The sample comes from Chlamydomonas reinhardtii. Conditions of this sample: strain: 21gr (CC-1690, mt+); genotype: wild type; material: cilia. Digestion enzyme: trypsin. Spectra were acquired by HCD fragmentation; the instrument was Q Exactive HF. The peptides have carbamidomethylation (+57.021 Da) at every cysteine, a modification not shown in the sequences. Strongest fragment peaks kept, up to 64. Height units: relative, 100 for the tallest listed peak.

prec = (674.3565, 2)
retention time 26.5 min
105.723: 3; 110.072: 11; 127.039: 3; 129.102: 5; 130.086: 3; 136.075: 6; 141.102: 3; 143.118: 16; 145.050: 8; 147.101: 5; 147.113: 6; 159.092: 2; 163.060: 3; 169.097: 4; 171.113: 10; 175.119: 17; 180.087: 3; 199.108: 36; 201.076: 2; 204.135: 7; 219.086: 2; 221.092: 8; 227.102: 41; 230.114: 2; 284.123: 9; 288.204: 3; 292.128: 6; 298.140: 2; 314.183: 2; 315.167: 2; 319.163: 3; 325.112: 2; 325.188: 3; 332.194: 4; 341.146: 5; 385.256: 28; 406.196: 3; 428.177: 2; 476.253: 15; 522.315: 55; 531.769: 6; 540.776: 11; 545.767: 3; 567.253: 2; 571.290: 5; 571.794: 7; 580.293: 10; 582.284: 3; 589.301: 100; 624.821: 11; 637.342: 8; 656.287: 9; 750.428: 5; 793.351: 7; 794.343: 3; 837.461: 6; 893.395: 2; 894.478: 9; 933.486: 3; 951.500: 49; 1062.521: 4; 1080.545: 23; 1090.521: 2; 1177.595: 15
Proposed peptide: VAPEGGSLDHPLR
Reliability: 0.99
Mods: none
Molecular formula: C58H94N18O19
Precursor mass error: +3.1 ppm
Bond coverage: 12 of 12
Organism: Chlamydomonas reinhardtii
Precursor neutral mass: 1346.698 Da
Peak assignments:
  175.119 y1
  288.204 y2
  385.256 y3
  522.315 y4
  637.342 y5
  750.428 y6
  837.461 y7
  894.478 y8
  951.500 y9
  476.253 y9(2+)
  1080.545 y10
  540.776 y10(2+)
  1177.595 y11
  589.301 y11(2+)
  624.821 y12(2+)
  171.113 b2
  933.486 y9-H2O
  531.769 y10-H2O(2+)
  580.293 y11-H2O(2+)
  143.118 a2
  141.102 int. AP-CO
  169.097 int. AP
  199.108 int. PE-CO
  227.102 int. PE
  284.123 int. PEG
  298.140 int. APE
  315.167 int. GGSL
  341.146 int. PEGG
  428.177 int. PEGGS
  110.072 H immonium